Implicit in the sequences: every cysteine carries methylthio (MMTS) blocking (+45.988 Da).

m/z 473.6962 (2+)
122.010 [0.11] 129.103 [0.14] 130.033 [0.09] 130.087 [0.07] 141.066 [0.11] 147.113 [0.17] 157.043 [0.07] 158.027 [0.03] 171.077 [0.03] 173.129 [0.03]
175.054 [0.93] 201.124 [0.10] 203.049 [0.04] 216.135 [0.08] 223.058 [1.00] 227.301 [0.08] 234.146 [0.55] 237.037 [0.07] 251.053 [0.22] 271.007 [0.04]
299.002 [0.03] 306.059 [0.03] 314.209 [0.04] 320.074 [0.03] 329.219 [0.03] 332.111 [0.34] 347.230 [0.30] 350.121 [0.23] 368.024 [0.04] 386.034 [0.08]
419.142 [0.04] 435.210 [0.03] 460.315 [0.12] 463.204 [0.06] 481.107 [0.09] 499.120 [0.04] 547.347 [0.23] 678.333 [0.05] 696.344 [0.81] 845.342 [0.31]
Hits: {"TCCSLLSK": "99%"}
Chemical formula: C36H67N9O12S4; Mass error: -1.4 ppm; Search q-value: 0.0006; Measured neutral mass: 945.378 Da; Residues the ladder does not order: none
Fragment ions:
y1+ 147.113
y2+ 234.146
y3+ 347.230
y4+ 460.315
y5+ 547.347
y6+ 696.344
y7+ 845.342
b2+ 251.053
y1-H2O+ 129.103
y1-NH3+ 130.087
y2-H2O+ 216.135
y3-H2O+ 329.219
y6-H2O+ 678.333
a2+ 223.058
SL-CO internal 173.129
SL internal 201.124
CS internal 237.037
CC-CO internal 271.007
CC internal 299.002
SLL internal 314.209
CSL-H2O internal 332.111
CSL internal 350.121
CCS-H2O internal 368.024
CCS internal 386.034
CSLL internal 463.204
CCSL internal 499.120

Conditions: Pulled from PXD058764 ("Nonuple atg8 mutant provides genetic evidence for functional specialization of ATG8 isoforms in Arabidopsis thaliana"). The sample comes from Arabidopsis thaliana. For digestion, trypsin was used. Mass spectrometer: Orbitrap Exploris 480. Fragmentation method: HCD.